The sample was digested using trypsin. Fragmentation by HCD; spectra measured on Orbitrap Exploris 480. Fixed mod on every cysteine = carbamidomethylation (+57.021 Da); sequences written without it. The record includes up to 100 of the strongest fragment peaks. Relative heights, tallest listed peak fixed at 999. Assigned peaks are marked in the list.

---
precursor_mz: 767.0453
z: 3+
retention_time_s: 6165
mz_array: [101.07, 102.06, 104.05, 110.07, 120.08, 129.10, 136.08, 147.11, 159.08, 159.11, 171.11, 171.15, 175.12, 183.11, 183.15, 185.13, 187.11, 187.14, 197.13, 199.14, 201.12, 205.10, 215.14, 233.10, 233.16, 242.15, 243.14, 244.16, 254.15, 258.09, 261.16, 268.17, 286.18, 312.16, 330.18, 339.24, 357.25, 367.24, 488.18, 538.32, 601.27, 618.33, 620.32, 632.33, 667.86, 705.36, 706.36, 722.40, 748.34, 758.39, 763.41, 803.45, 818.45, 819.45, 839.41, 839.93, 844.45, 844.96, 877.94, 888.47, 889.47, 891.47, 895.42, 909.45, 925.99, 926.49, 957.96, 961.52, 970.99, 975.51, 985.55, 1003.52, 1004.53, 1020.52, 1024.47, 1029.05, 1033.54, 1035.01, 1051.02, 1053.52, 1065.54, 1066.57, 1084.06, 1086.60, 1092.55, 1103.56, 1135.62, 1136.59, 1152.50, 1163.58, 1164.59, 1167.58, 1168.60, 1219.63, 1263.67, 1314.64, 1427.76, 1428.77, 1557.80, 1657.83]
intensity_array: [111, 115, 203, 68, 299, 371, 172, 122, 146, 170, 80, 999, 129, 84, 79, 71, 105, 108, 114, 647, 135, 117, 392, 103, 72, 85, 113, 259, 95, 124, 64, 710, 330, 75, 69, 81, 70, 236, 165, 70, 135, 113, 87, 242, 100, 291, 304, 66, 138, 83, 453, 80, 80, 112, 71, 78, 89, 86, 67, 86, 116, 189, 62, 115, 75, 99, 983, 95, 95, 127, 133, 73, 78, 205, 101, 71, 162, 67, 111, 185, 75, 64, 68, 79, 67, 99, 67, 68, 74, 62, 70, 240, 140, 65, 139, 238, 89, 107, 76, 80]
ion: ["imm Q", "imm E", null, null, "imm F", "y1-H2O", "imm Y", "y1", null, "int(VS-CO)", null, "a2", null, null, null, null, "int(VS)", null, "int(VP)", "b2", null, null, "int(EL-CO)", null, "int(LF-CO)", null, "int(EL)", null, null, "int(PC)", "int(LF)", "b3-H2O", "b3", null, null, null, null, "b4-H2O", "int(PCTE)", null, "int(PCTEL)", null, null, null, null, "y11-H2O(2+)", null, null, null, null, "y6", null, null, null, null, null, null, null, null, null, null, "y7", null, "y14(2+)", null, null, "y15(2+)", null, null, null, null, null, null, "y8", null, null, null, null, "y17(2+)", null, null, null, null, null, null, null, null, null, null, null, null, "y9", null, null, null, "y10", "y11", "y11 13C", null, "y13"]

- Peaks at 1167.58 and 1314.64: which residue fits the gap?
  Delta = 147.06; match: phenylalanine (F) (residue mass 147.07).

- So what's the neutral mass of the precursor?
  Mass (neutral) 2298.114 Da, computed as (m/z − 1.00728) × 3.

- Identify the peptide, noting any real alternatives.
  1. VVSVPCTELFFEQPEAYRK: 90%